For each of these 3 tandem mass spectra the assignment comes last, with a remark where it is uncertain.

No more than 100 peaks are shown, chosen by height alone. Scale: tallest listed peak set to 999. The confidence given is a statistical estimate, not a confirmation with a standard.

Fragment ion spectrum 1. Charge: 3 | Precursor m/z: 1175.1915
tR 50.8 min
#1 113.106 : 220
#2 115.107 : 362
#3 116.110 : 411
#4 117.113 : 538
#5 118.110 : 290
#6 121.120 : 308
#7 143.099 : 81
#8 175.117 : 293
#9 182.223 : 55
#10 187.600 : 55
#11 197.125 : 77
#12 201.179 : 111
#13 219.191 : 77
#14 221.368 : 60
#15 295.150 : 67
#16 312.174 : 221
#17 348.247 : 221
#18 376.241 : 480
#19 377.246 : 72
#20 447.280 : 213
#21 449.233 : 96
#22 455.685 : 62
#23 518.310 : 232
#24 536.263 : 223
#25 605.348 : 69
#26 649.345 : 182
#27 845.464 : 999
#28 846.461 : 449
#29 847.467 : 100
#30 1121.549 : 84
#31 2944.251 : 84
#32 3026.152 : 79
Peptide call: (itraq8)-AAASGGDNTAENSS(ph)ELDDNNDFVPVLSHHR - 30% / (itraq8)-AAASGGDNTAENS(ph)SELDDNNDFVPVLSHHR - 25% / (itraq8)-AAASGGDNT(ph)AENSSELDDNNDFVPVLSHHR - 20% / (itraq8)-AAAS(ph)GGDNTAENSSELDDNNDFVPVLSHHR - 10%
The peaks do not settle the modification site.
Ions assigned (best match): 845.464 = y7, 117.113 = reporter ion, 376.241 = b1, 846.461 = y7 isotope, 116.110 = reporter ion, 115.107 = reporter ion, 121.120 = reporter ion, 175.117 = y1, 118.110 = reporter ion, 536.263 = y4, 312.174 = y2, 348.247 = a1, 113.106 = reporter ion, 447.280 = b2, 649.345 = y5, 847.467 = y7 2nd isotope, 449.233 = y3, 197.125 = int. VP, 377.246 = b1 isotope, 605.348 = b4, 295.150 = y2-17

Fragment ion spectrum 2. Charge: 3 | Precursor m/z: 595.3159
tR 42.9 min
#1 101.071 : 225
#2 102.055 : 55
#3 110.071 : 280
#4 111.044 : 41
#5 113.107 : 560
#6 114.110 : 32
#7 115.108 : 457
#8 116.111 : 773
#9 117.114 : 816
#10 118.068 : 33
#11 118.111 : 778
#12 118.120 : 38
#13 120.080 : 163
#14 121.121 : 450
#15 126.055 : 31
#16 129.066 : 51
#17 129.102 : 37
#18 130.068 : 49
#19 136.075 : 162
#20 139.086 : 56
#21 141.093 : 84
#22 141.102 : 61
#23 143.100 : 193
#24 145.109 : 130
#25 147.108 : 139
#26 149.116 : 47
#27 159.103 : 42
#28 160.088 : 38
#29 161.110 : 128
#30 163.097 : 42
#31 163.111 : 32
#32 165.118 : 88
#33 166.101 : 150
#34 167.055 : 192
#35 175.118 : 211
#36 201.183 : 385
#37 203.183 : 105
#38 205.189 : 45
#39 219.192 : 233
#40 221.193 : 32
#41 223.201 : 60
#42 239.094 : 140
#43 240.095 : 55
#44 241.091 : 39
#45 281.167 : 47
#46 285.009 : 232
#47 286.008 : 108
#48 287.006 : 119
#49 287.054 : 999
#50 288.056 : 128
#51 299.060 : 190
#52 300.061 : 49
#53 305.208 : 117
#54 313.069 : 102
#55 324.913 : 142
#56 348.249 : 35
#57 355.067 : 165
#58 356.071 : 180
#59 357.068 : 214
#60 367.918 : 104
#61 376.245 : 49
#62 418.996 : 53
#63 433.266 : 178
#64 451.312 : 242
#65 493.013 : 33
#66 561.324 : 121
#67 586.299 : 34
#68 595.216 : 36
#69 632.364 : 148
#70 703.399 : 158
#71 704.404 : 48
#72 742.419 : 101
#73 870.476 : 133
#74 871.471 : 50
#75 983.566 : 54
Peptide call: (itraq8)-QQAALGAGGS(ph)GTLLR - 50% / (itraq8)-QQAALGAGGSGT(ph)LLR - 40%
The peaks do not settle the modification site.
Ions assigned (best match): 117.114 = reporter ion, 118.111 = reporter ion, 116.111 = reporter ion, 113.107 = reporter ion, 115.108 = reporter ion, 121.121 = reporter ion, 101.071 = immonium Q, 175.118 = y1, 433.266 = b1, 703.399 = b4, 632.364 = b3, 870.476 = y10-98, 561.324 = b2, 305.208 = intact tag, 742.419 = y8-98, 983.566 = b8-18, 704.404 = b4 isotope, 118.120 = reporter ion, 114.110 = reporter ion

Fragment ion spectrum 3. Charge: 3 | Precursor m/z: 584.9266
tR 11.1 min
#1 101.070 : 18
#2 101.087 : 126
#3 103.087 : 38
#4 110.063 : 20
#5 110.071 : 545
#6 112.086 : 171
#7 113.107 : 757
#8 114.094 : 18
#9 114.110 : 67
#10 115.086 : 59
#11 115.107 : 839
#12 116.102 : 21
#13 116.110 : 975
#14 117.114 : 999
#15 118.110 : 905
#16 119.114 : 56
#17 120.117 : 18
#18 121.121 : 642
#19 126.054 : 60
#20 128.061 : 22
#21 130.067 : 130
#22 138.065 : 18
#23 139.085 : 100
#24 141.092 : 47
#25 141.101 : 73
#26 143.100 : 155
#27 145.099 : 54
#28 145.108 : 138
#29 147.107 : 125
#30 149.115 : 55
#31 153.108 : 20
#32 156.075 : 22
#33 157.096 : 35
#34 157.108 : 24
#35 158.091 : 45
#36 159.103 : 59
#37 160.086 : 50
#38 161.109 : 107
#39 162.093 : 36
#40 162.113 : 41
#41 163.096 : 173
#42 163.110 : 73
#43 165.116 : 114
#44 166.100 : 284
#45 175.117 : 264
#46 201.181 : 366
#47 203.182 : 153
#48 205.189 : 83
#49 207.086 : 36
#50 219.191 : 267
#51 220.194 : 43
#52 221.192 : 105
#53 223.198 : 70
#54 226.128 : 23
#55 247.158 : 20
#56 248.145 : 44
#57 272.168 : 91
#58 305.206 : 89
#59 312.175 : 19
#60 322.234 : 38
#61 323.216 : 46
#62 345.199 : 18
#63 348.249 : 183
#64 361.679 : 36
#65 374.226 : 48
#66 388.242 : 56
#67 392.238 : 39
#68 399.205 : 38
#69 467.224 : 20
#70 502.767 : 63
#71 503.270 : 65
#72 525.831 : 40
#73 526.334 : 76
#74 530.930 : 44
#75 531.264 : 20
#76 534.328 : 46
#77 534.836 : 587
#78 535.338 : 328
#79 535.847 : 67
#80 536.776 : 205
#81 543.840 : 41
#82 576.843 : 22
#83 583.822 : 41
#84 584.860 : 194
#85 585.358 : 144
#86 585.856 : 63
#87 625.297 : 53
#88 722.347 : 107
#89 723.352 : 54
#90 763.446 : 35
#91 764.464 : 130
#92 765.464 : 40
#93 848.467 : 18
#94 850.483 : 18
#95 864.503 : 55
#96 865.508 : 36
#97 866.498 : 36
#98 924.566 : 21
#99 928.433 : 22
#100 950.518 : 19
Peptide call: (itraq8)-SM(ox)STHS(ph)PPEHSR - 90%
Modifications: an iTRAQ 8-plex tag on the N-terminus, oxidation on M2 and phosphorylation on S6
Order taken from the database: M2-S6, P8-E9, H10-S11
Ions assigned: 117.114 = reporter ion, 116.110 = reporter ion, 118.110 = reporter ion, 115.107 = reporter ion, 113.107 = reporter ion, 121.121 = reporter ion, 110.071 = immonium H, 175.117 = y1, 112.086 = immonium R-17, 722.347 = y6, 114.110 = reporter ion, 119.114 = reporter ion, 723.352 = y6 isotope, 625.297 = y5, 158.091 = y1-17, 392.238 = b1, 399.205 = y3, 361.679 = y6^2+, 157.108 = y1-18, 928.433 = y8-98, 116.102 = reporter ion, 467.224 = b6-98^2+, 120.117 = reporter ion

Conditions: The sample is from Drosophila melanogaster. Male reproductive systems (testis, accessory gland, ejaculatory duct and bulb) dissected; proteins extracted, digested, iTRAQ-labelled, phosphopeptides enriched with TiO2; LC-MS/MS on Q Exactive HF. Recorded for this sample: material: male reproductive system (testis, accessory gland, ejaculatory duct, ejaculatory bulb); extract: TiO2 phosphopeptide enrichment; mixed conditions: Wolbachia wMel-infected and uninfected males, 3 replicates each. Protease for the digest: trypsin. Tandem mass spectra were obtained on Q Exactive HF by means of HCD fragmentation.